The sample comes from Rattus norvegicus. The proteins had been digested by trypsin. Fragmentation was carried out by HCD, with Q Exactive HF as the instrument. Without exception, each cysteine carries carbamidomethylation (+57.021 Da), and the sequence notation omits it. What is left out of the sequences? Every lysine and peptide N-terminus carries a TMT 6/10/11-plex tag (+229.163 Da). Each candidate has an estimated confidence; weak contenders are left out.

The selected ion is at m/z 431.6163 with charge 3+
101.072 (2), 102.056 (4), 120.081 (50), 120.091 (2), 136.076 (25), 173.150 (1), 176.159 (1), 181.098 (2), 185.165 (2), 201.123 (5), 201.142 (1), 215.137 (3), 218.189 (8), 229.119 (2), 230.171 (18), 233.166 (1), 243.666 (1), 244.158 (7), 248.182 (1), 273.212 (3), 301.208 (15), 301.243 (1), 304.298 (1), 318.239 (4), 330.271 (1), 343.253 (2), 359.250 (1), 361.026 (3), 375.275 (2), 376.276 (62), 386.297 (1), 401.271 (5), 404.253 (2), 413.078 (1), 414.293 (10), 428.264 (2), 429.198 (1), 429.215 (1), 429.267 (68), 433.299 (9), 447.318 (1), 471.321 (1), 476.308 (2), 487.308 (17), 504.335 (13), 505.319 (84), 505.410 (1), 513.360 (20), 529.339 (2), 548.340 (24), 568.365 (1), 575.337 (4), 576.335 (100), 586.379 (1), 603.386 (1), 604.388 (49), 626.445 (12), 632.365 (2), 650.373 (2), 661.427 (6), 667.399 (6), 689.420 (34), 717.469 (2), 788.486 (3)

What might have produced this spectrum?
AIVLYQK (99%)

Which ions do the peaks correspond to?
376.276 is y1, 504.335 is y2, 667.399 is y3, 301.208 is b1, 414.293 is b2, 513.360 is b3, 626.445 is b4, 359.250 is y1-NH3, 487.308 is y2-NH3, 244.158 is y2-NH3++, 650.373 is y3-NH3, 273.212 is a1, 386.297 is a2, 101.072 is immonium Q, 136.076 is immonium Y, 230.171 is cleaved tag